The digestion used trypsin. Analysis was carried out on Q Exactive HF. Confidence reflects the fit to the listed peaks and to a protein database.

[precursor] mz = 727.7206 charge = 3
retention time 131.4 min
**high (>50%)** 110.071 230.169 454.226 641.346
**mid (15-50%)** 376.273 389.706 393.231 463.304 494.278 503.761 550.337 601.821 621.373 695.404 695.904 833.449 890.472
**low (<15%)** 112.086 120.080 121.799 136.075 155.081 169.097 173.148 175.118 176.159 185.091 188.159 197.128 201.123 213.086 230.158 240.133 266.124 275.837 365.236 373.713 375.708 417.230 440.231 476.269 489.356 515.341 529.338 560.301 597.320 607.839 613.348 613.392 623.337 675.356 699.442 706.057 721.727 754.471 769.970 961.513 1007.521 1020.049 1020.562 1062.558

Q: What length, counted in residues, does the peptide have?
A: Residue count: 16.

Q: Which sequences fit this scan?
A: (tmt)-YTFHEVITAGPDASSK(tmt) - 99%

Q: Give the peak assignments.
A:
230.169  tag ion
110.071  immonium H
454.226  b(5)++
641.346  b(3)
503.761  b(6)++
890.472  y(7)
494.278  b(2)
376.273  y(1)
621.373  y(4)
833.449  y(6)
389.706  b(4)++
601.821  b(8)-H2O++
393.231  b(1)
550.337  y(3)
463.304  y(2)
1062.558  y(9)
476.269  b(2)-H2O
417.230  y(6)++
560.301  b(7)++
961.513  y(8)
120.080  immonium F
613.348  a(3)
365.236  a(1)
185.091  internal PD-CO
213.086  internal PD
136.075  immonium Y
623.337  b(3)-H2O
155.081  internal GP